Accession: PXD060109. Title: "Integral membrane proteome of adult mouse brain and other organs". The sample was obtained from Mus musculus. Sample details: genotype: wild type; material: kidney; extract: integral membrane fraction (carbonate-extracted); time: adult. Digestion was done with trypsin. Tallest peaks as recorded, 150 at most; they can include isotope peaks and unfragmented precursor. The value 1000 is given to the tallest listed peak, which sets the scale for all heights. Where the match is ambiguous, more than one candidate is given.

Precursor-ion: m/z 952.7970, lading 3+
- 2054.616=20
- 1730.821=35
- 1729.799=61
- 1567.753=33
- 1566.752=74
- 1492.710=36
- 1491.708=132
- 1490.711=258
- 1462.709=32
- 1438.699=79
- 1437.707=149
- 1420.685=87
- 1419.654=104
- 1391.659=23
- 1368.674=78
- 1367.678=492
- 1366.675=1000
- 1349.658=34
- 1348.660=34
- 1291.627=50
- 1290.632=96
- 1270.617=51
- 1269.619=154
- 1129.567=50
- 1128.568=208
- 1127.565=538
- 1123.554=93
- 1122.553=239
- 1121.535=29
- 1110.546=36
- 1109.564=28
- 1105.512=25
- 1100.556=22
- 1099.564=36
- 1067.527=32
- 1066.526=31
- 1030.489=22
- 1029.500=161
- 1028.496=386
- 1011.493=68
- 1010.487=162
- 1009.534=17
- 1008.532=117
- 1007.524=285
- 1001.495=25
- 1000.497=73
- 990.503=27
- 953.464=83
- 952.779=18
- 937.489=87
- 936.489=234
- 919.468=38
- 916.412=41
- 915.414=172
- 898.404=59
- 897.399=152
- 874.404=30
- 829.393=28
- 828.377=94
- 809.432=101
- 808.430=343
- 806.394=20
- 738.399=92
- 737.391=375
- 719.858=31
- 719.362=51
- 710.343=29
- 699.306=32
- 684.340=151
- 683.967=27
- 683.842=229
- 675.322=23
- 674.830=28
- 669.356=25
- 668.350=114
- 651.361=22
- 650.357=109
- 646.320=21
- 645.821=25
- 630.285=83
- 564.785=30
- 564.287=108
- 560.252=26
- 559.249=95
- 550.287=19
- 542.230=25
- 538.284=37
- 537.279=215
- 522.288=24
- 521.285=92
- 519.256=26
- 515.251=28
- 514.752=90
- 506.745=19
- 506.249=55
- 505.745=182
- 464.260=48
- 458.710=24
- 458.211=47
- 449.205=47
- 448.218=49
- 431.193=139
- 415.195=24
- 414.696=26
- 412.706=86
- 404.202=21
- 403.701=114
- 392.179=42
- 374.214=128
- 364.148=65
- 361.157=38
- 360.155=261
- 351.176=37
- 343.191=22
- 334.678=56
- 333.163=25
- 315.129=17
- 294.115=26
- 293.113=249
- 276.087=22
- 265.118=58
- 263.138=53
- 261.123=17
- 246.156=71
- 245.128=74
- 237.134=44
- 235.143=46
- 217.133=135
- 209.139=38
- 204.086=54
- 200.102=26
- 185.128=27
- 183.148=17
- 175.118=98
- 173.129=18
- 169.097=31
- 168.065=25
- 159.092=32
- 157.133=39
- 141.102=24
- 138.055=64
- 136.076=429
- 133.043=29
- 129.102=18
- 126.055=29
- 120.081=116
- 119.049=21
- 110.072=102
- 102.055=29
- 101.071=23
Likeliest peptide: HVNLGFC(cam)SLVYEAPFDAQASLYQAR (confidence 99%)
Formula: C129H190N34O38S | Matched intensity: 90% | Bond coverage: 23 of 24 | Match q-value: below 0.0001 | From protein: Mitochondrial import inner membrane translocase subunit Tim29 (Timm29, Q8BGX2) | Protein positions: 130-154 | Taxon: Mus musculus | Order taken from the database: H1-V2
Fragment annotation:
mz,ion
101.07,imm Q
102.06,imm E
110.07,imm H
120.08,imm F
133.04,imm C(cam)
136.08,imm Y
141.10,int AP-CO
169.10,int AP
175.12,y1
200.10,int AQ
209.14,a2
217.13,int PF-CO
235.14,int VY-CO
237.13,b2
245.13,int PF
246.16,y2
263.14,int VY
265.12,int YE-CO
293.11,int YE
294.12,int YE 13C
315.13,int DAQ
333.16,b3-H2O
334.68,b6²⁺
351.18,b3
360.16,int PFD
361.16,int C(cam)SL
364.15,int YEA
374.21,y3
392.18,int VYE
414.70,b7²⁺
415.20,b7²⁺ 13C
431.19,int APFD
449.21,b8-H2O²⁺
458.21,b8²⁺
458.71,b8²⁺ 13C
464.26,b4
505.75,b9-H2O²⁺
506.25,b9-H2O²⁺ 13C
514.75,b9²⁺
515.25,b9²⁺ 13C
521.29,b5
522.29,b5 13C
537.28,y4
538.28,y4 13C
559.25,int PFDAQ
560.25,int PFDAQ 13C
564.29,b10²⁺
564.79,b10²⁺ 13C
630.29,int PFDAQA
645.82,b11²⁺
646.32,b11²⁺ 13C
650.36,y5
651.36,y5 13C
668.35,b6
669.36,b6 13C
674.83,y12-H2O²⁺
675.32,y12-NH3²⁺
683.84,y12²⁺
684.34,y12²⁺ 13C
710.34,b12²⁺
719.36,y13²⁺
719.86,y13²⁺ 13C
737.39,y6
738.40,y6 13C
808.43,y7
809.43,y7 13C
828.38,b7
897.40,b8-H2O
898.40,b8-H2O 13C
915.41,b8
916.41,b8 13C
919.47,y8-NH3
936.49,y8
937.49,y8 13C
990.50,y9-NH3
1000.50,a9
1001.50,a9 13C
1007.52,y9
1008.53,y9 13C
1009.53,y9 13C2
1010.49,b9-H2O
1011.49,b9-H2O 13C
1028.50,b9
1029.50,b9 13C
1099.56,a10
1109.56,b10-H2O
1110.55,b10-NH3
1122.55,y10
1123.55,y10 13C
1127.57,b10
1128.57,b10 13C
1129.57,b10 13C2
1269.62,y11
1270.62,y11 13C
1290.63,b11
1291.63,b11 13C
1348.66,y12-H2O
1349.66,y12-NH3
1366.68,y12
1367.68,y12 13C
1368.67,y12 13C2
1420.69,y13-NH3
1437.71,y13
1438.70,y13 13C
1462.71,a13
1490.71,b13
1491.71,b13 13C
1492.71,b13 13C2
1566.75,y14
1567.75,y14 13C
1729.80,y15